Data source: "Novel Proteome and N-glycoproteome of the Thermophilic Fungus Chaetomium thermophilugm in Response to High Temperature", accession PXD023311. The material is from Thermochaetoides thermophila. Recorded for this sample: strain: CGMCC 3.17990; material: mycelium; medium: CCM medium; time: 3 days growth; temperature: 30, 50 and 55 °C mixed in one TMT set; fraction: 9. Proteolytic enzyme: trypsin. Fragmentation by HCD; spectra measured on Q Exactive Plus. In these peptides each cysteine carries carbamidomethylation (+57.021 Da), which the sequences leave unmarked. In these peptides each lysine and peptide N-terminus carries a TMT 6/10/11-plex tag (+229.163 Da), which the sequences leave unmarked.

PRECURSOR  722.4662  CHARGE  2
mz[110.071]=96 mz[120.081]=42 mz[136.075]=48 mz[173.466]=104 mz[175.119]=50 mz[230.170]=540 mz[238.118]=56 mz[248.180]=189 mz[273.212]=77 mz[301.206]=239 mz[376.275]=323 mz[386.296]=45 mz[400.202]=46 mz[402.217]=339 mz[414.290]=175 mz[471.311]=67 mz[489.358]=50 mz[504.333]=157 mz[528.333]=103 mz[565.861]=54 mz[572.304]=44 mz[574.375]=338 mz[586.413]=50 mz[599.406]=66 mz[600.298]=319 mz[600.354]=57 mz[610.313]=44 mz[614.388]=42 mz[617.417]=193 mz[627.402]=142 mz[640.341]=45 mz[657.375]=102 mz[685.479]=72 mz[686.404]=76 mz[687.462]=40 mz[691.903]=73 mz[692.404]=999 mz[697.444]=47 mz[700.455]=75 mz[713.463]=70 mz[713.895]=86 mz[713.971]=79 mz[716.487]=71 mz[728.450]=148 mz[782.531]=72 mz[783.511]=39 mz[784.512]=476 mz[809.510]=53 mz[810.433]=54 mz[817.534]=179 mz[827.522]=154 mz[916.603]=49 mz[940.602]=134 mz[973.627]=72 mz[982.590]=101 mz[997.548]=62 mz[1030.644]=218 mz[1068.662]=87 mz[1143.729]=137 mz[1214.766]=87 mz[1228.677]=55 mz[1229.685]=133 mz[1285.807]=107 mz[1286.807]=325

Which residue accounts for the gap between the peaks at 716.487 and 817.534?
The residue matching the gap of 101.047 is threonine (T), residue mass 101.048.

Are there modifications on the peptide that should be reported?
No, there is none to report.

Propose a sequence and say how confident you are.
1. ALGGVTVLQK (prob. 0.99)

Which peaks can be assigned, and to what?
230.17 = cleaved tag, 273.21 = a1, 301.21 = b1, 376.28 = y1, 386.30 = a2, 414.29 = b2, 471.31 = b3, 504.33 = y2, 528.33 = b4, 599.41 = y3-H2O, 617.42 = y3, 627.40 = b5, 700.46 = a6, 713.46 = precursor-H2O^2, 716.49 = y4, 728.45 = b6, 809.51 = b7-H2O, 817.53 = y5, 827.52 = b7, 916.60 = y6, 940.60 = b8, 973.63 = y7, 1030.64 = y8, 1068.66 = b9, 1143.73 = y9

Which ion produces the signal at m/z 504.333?
The peak at m/z 504.333 is the ion y2, which here means the last 2 residues (QK), charge 1+.

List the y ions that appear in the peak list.
y1, y2, y3, y4, y5, y6, y7, y8 and y9.

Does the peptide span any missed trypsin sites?
Count: 0.